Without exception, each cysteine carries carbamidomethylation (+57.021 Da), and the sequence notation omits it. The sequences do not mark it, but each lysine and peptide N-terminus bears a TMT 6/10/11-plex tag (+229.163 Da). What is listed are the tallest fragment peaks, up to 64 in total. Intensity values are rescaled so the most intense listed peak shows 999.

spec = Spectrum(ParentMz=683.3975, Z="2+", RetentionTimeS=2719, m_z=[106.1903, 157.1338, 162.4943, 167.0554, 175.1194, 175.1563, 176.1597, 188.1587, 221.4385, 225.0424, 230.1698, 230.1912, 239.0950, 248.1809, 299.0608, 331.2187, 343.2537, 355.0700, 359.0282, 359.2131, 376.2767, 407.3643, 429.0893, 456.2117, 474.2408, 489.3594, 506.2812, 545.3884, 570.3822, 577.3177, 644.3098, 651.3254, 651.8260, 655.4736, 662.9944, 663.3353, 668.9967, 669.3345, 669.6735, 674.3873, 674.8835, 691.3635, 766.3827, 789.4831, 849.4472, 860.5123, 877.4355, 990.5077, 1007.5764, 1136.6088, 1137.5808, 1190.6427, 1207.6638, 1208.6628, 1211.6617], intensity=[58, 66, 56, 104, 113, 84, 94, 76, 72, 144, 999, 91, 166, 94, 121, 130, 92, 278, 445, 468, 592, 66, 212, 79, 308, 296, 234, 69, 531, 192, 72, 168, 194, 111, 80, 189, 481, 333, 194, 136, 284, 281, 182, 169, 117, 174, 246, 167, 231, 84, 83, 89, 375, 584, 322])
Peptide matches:
1. EFANWLK (confident)
Cleavages seen: 6 of 6
Taxon: Mus musculus
Neutral mass: 1364.780 Da
Peak annotations: {"tag ion": 230.17, "a1": 331.22, "b1": 359.21, "y1": 376.28, "y2": 489.36, "b2": 506.28, "b3": 577.32, "p-18^2": 674.39, "p-17^2": 674.88, "b4": 691.36, "y4": 789.48, "a5": 849.45, "y5": 860.51, "b5": 877.44, "b6": 990.51, "y6": 1007.58}

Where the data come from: The origin of the sample is Mus musculus. Experimental condition: material: brain; tmt mix: wobbler and wild type; fraction: 5. The protein sample was treated with trypsin for digestion. The data come from Q Exactive.